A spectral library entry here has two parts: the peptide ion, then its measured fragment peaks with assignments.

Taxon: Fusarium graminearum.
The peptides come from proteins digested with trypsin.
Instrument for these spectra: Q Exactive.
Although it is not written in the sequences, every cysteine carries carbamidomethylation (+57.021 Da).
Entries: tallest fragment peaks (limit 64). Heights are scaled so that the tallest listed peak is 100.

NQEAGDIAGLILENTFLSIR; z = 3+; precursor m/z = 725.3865
(160.874 | 3)
(169.481 | 4)
(175.119 | 16) y1
(197.131 | 6)
(199.180 | 8) internal-LI-CO
(207.636 | 4)
(215.140 | 9) internal-LE-CO
(226.083 | 15) b2-NH3
(227.176 | 10) internal-LI
(242.150 | 4) internal-IAG
(243.109 | 25) b2
(243.134 | 13) internal-LE
(284.198 | 5) internal-GLI
(288.204 | 7) y2
(327.240 | 5)
(329.144 | 6) internal-QEA
(346.141 | 5)
(355.126 | 7) b3-NH3
(372.152 | 18) b3
(375.194 | 7)
(375.234 | 36) y3
(393.190 | 25)
(400.185 | 7)
(428.692 | 7)
(488.320 | 24) y4
(539.250 | 8)
(615.239 | 20) b6
(635.390 | 30) y5
(683.307 | 7)
(710.310 | 6) b7-H2O
(711.302 | 10) b7-NH3
(728.323 | 14) b7
(736.435 | 24) y6
(821.468 | 7)
(832.466 | 8) y7-H2O
(833.460 | 21) y7-NH3
(838.375 | 9) b9-H2O
(839.358 | 17) b9-NH3
(850.480 | 70) y7
(856.379 | 43) b9
(874.714 | 6)
(952.442 | 14) b10-NH3
(961.516 | 16) y8-H2O
(962.506 | 20)
(969.469 | 20) b10
(979.523 | 100) y8
(1006.394 | 6)
(1050.586 | 8)
(1065.522 | 7) b11-NH3
(1074.598 | 7) y9-H2O
(1075.583 | 21) y9-NH3
(1076.573 | 6)
(1092.605 | 94) y9
(1121.623 | 7)
(1205.689 | 30) y10
(1264.995 | 7)
(1319.792 | 9)
(1375.793 | 7) y12
P(correct): 99%